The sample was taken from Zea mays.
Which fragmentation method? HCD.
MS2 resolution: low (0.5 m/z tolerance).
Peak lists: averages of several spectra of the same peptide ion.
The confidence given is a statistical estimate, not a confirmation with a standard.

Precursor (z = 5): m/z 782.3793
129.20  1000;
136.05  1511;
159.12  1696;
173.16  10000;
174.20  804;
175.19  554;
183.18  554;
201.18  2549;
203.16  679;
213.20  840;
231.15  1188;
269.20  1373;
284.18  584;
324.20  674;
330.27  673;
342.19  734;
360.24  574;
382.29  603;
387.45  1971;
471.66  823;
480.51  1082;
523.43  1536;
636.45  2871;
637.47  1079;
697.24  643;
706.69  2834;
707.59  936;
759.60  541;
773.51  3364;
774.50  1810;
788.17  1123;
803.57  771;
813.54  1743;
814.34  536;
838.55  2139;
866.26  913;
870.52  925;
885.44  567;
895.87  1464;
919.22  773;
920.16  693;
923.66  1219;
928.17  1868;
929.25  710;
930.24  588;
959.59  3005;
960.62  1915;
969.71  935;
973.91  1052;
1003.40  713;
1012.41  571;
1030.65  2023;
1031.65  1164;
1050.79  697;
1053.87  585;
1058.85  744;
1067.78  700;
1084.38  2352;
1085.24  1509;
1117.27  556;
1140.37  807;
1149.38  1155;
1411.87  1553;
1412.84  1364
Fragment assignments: 523.43 y4, 636.45 y5, 773.51 y6, 387.45 y6^2, 959.59 y7, 480.51 y7^2, 1030.65 y8, 1411.87 y12, 706.69 y12^2, 788.17 y13^2, 803.57 y20^3, 928.17 y23^3, 973.91 y24^3, 1117.27 y28^3, 201.18 b2, 330.27 b3, 969.71 b17^2, 183.18 b2-H2O, 173.16 a2, 136.05 Imm-Y, 159.12 Imm-W, 637.47 y5+i, 774.50 y6+i, 960.62 y7+i, 1031.65 y8+i, 1412.84 y12+i
Candidates, best first: {"SLETEVTDDHEEDAIRPLPWYPGNLAWHLNFSR": "99%"}
PTMs: none; Molecular formula: C176H255N47O55; Explained intensity: 59%; Cleavages seen: 14 of 32; Order not fixed by the main ion series: S1-L2, T4-E5, V6-D9, E11-D13, A14-P17, L18-W20, P22-L25, N30-R33